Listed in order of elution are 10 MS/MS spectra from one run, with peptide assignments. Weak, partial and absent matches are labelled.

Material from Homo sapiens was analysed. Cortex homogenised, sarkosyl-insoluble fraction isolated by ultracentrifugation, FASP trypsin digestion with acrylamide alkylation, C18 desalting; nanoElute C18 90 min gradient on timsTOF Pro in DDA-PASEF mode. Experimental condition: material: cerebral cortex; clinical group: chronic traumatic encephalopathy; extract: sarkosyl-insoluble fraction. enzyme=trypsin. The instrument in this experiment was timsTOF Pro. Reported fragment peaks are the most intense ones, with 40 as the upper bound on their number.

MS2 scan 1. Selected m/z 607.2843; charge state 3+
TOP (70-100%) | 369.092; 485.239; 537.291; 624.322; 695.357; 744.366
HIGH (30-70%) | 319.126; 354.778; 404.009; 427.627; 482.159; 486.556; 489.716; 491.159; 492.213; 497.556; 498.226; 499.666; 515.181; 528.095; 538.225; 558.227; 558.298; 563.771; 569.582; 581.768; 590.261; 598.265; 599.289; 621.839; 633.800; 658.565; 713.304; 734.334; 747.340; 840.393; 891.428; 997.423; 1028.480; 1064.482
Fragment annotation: 489.72 is b9-H2O^2+ | 497.56 is y13^3+ | 537.29 is y4 | 569.58 is y15^3+ | 581.77 is y10-NH3^2+ | 624.32 is y5 | 633.80 is y11^2+ | 695.36 is y6 | 1064.48 is y9-H2O
Candidate sequences:
- LSEHSSPEEEASPHQR, 0.90
Modifications: none
Explained intensity: 26%
Bonds covered: 6 of 15
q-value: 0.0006
From protein: Protein phosphatase 1 regulatory subunit 1B (PPP1R1B, Q9UD71)
Species: Homo sapiens

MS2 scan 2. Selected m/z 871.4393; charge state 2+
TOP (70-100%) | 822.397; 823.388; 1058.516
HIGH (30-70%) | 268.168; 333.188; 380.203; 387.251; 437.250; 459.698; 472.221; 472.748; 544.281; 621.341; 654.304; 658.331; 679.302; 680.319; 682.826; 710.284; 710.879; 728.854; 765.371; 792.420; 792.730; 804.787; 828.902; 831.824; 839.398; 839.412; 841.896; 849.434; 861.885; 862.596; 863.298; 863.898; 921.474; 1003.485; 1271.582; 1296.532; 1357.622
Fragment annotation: 268.17 is b3-H2O | 333.19 is y3 | 728.85 is y14^2+ | 822.40 is y8 | 921.47 is y9 | 1058.52 is y10 | 1357.62 is y13
Candidate sequences:
- VSVVSPDHVSDSTVSAR, 0.90
Modifications: none
Explained intensity: 25%
Bonds covered: 6 of 16
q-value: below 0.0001
From protein: CRACD-like protein (CRACDL, Q6NV74)
Species: Homo sapiens

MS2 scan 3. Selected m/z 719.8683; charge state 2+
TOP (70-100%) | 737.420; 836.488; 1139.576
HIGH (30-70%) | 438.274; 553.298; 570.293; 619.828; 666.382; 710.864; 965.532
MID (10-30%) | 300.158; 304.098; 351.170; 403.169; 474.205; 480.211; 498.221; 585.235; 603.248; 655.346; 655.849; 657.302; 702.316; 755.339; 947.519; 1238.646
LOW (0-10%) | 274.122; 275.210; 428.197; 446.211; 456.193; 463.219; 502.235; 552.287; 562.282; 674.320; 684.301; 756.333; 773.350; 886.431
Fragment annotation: 274.12 is int. VC(pam) | 275.21 is y2 | 300.16 is b3 | 304.10 is int. C(pam)E | 438.27 is y3 | 446.21 is a4 | 456.19 is b4-H2O | 463.22 is int. ALDY | 474.21 is b4 | 502.24 is int. VC(pam)EV | 553.30 is y4 | 570.29 is y9^2+ | 585.24 is b5-H2O | 603.25 is b5 | 619.83 is y10^2+ | 655.35 is y11^2+ | 655.85 is y11^2+ 13C | 666.38 is y5 | 674.32 is a6 | 684.30 is b6-H2O | 702.32 is b6 | 710.86 is prec-H2O^2+ | 737.42 is y6 | 755.34 is b7-H2O | 773.35 is b7 | 836.49 is y7 | 886.43 is b8 | 947.52 is y8-H2O | 965.53 is y8 | 1139.58 is y9 | 1238.65 is y10
Candidate sequences:
- EAVC(pam)EVALDYKK, 0.99
Modifications: propionamide on C4
Explained intensity: 89%
Bonds covered: 10 of 11
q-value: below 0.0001
From protein: Spectrin beta chain, non-erythrocytic 1 (SPTBN1, Q01082)
Species: Homo sapiens

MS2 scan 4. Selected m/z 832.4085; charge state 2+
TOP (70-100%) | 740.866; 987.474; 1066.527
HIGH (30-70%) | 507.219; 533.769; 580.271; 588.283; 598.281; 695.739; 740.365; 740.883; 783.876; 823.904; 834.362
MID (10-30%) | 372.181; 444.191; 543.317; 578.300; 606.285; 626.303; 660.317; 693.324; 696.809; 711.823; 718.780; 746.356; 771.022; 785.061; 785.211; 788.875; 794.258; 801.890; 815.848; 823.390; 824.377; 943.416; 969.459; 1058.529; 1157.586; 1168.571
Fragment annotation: 507.22 is b5 | 588.28 is b6-H2O | 606.29 is b6 | 823.39 is prec-H2O^2+ | 823.90 is prec-NH3^2+ | 969.46 is y9-H2O | 987.47 is y9 | 1058.53 is y10 | 1157.59 is y11
Candidate sequences:
- GSNFTVAPSVVNSDNR, 0.60

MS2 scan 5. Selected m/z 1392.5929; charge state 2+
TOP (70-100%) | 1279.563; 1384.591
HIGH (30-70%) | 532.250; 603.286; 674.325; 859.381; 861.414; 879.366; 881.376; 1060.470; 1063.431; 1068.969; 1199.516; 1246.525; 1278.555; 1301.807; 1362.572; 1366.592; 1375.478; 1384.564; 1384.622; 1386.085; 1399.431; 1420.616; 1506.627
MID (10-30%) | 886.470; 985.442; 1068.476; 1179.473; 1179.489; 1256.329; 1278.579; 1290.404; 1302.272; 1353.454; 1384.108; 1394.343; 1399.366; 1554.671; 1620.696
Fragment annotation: 532.25 is y5 | 603.29 is y6 | 674.33 is y7 | 879.37 is b7 | 985.44 is y12-H2O | 1060.47 is y13 | 1179.49 is b9 | 1278.56 is b10 | 1362.57 is y16 | 1506.63 is y18
Candidate sequences:
- LYDEETQNWVSGGAC(pam)GGSGGAAAGDQGR, 0.90
Modifications: propionamide on C15
Explained intensity: 24%
Bonds covered: 8 of 27
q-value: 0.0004
From protein: Probable E3 ubiquitin-protein ligase HECTD4 (HECTD4, Q9Y4D8)
Species: Homo sapiens

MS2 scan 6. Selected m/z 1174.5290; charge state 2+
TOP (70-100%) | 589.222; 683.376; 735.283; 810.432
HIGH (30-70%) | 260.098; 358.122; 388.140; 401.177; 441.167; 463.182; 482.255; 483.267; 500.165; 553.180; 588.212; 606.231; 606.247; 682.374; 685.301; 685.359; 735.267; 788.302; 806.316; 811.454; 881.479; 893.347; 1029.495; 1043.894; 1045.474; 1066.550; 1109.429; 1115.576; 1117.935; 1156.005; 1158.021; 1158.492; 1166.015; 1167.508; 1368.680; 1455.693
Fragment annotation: 388.14 is b3 | 482.26 is y4 | 588.21 is b5 | 682.37 is y6 | 735.28 is b6 | 788.30 is b7-H2O | 806.32 is b7 | 810.43 is y7 | 881.48 is y8 | 893.35 is b8 | 1045.47 is y20^2+ | 1066.55 is y10 | 1166.02 is prec-NH3^2+ | 1368.68 is y13 | 1455.69 is y14
Candidate sequences:
- EEEEAFASSQSSQGAQSLTFSK, 0.98
Modifications: none
Explained intensity: 41%
Bonds covered: 12 of 21
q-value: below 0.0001
From protein: Rab5 GDP/GTP exchange factor (RABGEF1, Q9UJ41)
Species: Homo sapiens

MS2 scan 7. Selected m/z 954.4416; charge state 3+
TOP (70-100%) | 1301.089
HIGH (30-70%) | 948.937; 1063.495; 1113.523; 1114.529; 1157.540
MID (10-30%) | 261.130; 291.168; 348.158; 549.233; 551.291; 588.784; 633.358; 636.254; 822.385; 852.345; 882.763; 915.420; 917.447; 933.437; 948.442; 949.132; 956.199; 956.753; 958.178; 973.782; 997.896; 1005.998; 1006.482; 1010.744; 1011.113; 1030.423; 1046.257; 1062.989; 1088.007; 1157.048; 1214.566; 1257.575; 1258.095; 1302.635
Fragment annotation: 261.13 is b2 | 291.17 is y3 | 348.16 is b3 | 549.23 is b5 | 633.36 is y6 | 636.25 is b6 | 852.35 is b8 | 948.44 is prec-H2O^3+ | 948.94 is y16^2+ | 1062.99 is y18^2+ | 1063.50 is y18^2+ 13C | 1113.52 is y19^2+ | 1157.05 is y20^2+ | 1157.54 is b11-H2O | 1257.58 is y22^2+ | 1301.09 is y23^2+
Candidate sequences:
- LM(ox)SSNSTDLPLNIEC(pam)FM(ox)NDKDVSGK, 0.90
Modifications: oxidation on M2, propionamide on C15 and oxidation on M17
Explained intensity: 56%
Bonds covered: 9 of 24
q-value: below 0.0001
From protein: Heat shock protein 105 kDa (HSPH1, Q92598)
Species: Homo sapiens

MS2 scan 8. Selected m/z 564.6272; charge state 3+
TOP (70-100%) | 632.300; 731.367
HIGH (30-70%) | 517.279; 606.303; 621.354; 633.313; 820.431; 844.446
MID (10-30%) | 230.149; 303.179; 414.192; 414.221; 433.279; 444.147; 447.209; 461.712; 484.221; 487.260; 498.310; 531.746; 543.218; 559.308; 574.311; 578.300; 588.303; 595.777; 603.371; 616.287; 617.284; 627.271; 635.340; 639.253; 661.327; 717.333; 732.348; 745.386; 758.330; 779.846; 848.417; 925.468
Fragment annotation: 303.18 is y2 | 414.22 is y7-NH3^2+ | 517.28 is y4 | 588.30 is b5 | 632.30 is y5 | 717.33 is b6-H2O | 731.37 is y6 | 820.43 is a7 | 844.45 is y7 | 848.42 is b7
Candidate sequences:
- ELITMM(ox)LLVDVDQR, 0.65
- ELITM(ox)MLLVDVDQR, 0.25
From protein: Serine/threonine-protein kinase DCLK1 (DCLK1, O15075)
Species: Homo sapiens

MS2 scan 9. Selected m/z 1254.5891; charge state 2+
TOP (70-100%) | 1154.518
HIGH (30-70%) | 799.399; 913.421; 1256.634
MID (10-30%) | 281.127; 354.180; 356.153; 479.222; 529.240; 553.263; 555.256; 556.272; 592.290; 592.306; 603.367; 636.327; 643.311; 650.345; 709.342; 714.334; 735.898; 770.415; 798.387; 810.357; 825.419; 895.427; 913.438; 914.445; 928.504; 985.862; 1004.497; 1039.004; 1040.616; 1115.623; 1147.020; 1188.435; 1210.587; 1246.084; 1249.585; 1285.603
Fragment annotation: 356.15 is int. PSNG | 553.26 is y4 | 556.27 is b6 | 798.39 is b8 | 895.43 is b9-H2O | 913.42 is b9 | 1154.52 is y21^2+ | 1246.08 is prec-NH3^2+
Candidate sequences:
- SLPSNGELDPDVLESMASLGC(pam)FR, 0.60

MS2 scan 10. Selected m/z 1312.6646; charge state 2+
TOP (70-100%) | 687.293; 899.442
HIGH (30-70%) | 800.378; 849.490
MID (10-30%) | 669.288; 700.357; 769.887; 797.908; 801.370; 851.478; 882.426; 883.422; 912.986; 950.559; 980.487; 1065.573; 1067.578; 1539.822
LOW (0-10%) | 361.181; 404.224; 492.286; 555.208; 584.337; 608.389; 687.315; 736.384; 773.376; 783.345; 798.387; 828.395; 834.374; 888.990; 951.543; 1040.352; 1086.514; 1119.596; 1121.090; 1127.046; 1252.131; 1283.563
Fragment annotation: 404.22 is y3-NH3 | 492.29 is y4 | 669.29 is b7-H2O | 687.29 is b7 | 783.35 is b8-NH3 | 800.38 is b8 | 849.49 is y7 | 882.43 is b9-NH3 | 883.42 is b9-NH3 13C | 899.44 is b9 | 912.99 is y16^2+ | 950.56 is y8 | 1065.57 is y9 | 1067.58 is y19-NH3^2+ | 1119.60 is y20^2+ | 1539.82 is y13
Candidate sequences:
- DAEASNVLVGEVDFLDTPFIAFVR, 0.90
Modifications: none
Explained intensity: 65%
Bonds covered: 9 of 23
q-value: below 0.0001
From protein: Electrogenic sodium bicarbonate cotransporter 1 (SLC4A4, Q9Y6R1)
Species: Homo sapiens